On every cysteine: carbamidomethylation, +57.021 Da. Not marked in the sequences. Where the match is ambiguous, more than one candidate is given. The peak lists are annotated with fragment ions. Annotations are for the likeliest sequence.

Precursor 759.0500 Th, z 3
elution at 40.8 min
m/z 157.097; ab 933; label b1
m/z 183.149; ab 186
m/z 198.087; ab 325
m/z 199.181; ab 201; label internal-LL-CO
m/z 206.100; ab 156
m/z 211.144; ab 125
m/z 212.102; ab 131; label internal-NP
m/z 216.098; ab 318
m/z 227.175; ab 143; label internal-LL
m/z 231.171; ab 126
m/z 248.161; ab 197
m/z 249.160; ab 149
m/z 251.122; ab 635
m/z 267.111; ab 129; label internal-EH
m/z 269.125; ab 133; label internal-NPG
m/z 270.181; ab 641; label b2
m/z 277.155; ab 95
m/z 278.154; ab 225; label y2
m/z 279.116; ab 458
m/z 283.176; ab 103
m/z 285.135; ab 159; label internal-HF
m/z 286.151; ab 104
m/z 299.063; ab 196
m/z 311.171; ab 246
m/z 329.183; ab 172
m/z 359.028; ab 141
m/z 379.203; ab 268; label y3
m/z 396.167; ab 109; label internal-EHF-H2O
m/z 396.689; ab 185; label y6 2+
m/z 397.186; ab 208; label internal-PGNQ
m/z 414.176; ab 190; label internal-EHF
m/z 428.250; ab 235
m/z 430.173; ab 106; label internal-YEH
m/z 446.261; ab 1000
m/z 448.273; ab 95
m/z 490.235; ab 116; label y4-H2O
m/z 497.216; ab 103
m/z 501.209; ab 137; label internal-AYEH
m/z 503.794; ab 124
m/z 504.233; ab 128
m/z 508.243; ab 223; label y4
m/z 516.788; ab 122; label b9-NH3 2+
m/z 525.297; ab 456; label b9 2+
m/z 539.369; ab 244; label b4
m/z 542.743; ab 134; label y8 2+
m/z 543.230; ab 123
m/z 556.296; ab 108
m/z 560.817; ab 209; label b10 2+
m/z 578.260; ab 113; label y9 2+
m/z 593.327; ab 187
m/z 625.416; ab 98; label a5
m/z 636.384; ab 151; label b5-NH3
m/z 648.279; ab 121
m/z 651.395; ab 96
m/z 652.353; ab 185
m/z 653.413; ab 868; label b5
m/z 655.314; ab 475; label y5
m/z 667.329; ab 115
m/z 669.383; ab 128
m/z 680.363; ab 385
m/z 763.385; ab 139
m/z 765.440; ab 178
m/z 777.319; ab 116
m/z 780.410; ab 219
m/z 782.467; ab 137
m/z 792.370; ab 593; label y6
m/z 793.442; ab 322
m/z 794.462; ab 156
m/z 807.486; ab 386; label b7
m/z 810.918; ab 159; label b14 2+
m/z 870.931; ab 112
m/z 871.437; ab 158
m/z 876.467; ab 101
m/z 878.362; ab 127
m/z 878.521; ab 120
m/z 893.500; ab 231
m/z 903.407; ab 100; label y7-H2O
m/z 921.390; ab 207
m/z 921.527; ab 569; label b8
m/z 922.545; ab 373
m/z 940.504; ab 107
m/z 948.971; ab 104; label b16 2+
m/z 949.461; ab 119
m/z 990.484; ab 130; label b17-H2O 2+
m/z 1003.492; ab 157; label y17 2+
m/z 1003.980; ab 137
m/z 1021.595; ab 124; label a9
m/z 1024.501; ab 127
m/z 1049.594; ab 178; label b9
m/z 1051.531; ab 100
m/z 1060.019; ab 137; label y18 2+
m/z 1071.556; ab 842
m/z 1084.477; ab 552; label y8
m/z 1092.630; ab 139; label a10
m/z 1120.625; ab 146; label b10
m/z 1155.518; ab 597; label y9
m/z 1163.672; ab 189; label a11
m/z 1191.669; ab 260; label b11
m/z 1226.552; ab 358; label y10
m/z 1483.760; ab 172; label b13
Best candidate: [Carbamyl]-ILLRNPGNQAAYEHFETMK (confidence 99%)
Modifications: carbamylation on the N-terminus
Elemental formula: C100H155N29O30S
Theoretical neutral mass: 2274.1215 Da
Intensity explained: 53%
Bond coverage: 14 of 18
Neutral mass: 2274.128 Da
Stretches of unproven order: L3-R4, P6-G7, Y12-E13, M18-K19

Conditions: Source species: Homo sapiens. Sample conditions: material: lung tissue; clinical group: lung squamous cell carcinoma tumor; method: label-free LC-MS/MS, Q Exactive, basic reversed-phase fractionation; fraction: bRPLC fraction 04. enzyme=trypsin. Fragmentation mode: HCD.